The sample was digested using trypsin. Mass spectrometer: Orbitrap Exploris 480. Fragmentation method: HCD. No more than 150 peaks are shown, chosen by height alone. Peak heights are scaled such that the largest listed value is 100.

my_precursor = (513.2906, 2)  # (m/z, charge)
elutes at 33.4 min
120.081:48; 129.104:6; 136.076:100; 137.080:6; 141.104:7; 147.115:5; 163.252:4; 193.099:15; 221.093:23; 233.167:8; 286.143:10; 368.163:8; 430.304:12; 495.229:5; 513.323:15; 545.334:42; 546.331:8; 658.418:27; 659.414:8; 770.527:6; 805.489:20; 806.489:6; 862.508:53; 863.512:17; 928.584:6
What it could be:
- YGFIN[Deamidated]GLLK, probability 0.98
Elemental formula: C50H76N10O13 | Calculated mass: 1024.5593 Da | Precursor mass error: +7.1 ppm | Protein: Ferrous iron transport protein B (feoB, A0A4P6HNW3) | Protein positions: 260-268
Peak assignments:
- 147.115: y1
- 430.304: y4
- 545.334: y5
- 658.418: y6
- 805.489: y7
- 862.508: y8
- 221.093: b2
- 368.163: b3
- 129.104: y1-H2O
- 193.099: a2
- 286.143: internal IN[Deamidated]G
- 120.081: imm F
- 136.076: imm Y
- 137.080: imm Y 13C
- 806.489: y7 13C
- 863.512: y8 13C